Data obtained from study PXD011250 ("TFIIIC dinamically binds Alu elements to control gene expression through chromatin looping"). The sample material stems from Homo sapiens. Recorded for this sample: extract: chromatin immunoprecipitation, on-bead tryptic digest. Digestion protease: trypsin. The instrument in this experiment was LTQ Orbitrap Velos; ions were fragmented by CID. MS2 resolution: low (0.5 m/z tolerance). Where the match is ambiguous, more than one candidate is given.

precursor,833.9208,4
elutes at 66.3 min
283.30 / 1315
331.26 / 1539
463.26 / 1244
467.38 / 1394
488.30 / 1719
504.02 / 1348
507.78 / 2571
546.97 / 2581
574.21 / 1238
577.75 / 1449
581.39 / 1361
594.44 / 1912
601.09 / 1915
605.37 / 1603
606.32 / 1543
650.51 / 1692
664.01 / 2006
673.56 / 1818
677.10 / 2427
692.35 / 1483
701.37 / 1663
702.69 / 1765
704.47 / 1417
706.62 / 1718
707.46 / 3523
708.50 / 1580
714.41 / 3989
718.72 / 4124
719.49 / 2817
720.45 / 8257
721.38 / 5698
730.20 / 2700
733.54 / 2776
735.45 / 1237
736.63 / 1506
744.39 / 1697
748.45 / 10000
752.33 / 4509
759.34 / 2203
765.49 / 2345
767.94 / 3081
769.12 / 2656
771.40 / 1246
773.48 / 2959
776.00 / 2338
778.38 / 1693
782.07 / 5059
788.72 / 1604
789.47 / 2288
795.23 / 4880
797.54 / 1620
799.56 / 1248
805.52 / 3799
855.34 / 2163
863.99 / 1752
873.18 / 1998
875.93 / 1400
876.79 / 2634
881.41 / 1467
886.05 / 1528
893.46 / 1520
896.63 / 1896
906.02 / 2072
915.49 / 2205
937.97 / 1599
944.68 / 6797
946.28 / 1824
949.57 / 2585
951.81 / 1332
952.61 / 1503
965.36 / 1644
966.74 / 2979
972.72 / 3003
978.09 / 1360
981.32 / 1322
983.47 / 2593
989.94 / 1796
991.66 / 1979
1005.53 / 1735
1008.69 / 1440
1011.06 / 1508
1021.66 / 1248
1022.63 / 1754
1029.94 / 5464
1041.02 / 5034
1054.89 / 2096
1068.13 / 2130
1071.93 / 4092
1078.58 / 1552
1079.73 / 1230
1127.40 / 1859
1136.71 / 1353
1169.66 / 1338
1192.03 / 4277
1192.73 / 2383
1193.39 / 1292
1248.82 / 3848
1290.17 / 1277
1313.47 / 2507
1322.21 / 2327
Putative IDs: no confident match